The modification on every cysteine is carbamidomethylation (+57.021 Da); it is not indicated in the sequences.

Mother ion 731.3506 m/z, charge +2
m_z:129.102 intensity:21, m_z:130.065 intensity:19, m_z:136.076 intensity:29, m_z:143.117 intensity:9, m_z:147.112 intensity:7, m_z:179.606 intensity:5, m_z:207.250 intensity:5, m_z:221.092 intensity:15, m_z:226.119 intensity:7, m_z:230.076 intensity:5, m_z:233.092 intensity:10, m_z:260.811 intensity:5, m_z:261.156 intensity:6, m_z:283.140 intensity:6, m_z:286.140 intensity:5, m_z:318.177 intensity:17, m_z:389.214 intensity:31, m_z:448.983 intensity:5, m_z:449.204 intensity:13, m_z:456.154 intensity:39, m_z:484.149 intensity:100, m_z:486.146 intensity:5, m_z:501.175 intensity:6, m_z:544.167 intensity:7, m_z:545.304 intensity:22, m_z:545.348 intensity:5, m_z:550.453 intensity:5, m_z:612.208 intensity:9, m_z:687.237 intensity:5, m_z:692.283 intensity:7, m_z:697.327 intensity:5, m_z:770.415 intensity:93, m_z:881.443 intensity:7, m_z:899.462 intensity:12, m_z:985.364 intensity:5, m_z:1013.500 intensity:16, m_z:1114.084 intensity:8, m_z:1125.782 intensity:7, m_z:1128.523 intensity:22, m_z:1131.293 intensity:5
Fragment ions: y1-H2O (129.10); immonium Y (136.08); y1 (147.11); b2 (221.09); PQ internal (226.12); DN internal (230.08); y3 (261.16); PQG internal (283.14); GID internal (286.14); y4 (318.18); y5 (389.21); b4 (449.20); y7 (545.30); b6 (692.28); y9 (770.42); y10-H2O (881.44); y10 (899.46); y11 (1013.50); y12 (1128.52)
Top hit: YGIDNEPQGVAGGGK, confident, 99%
Calculated monoisotopic mass: 1460.6896 Da
Bonds covered: 10 of 14

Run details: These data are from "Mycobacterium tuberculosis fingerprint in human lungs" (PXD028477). Organisms in this study: Homo sapiens and Mycobacterium tuberculosis H37Rv. Sample conditions: material: exhaled breath condensate; extract: total protein, trypsin digest. Cleavage enzyme: trypsin. The mass spectrometer used for acquisition was Q Exactive HF-X.